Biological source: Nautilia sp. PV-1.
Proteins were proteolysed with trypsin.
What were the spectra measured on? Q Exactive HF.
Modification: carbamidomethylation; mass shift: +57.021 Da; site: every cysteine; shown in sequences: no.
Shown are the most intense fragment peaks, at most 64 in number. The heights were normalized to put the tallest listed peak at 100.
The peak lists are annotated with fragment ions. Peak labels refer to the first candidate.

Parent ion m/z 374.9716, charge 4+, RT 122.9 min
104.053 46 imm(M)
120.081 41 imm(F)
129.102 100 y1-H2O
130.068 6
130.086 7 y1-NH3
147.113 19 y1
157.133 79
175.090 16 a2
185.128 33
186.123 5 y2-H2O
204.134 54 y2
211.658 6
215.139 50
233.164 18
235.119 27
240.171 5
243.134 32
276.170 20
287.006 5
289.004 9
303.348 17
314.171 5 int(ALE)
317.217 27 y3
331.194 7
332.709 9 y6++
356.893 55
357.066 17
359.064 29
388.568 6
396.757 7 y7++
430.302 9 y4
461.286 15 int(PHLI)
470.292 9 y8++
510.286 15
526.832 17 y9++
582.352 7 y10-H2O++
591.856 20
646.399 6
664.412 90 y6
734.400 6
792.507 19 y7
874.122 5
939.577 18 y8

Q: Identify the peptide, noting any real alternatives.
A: MALELFKPHLIGK (high, 99%)

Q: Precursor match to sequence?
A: The calculated m/z comes out at 374.9719, for an error of -0.8 ppm.

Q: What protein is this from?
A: DNA-directed RNA polymerase subunit beta' (rpoC, B9L7J7, Nautilia profundicola), residues 376 to 388.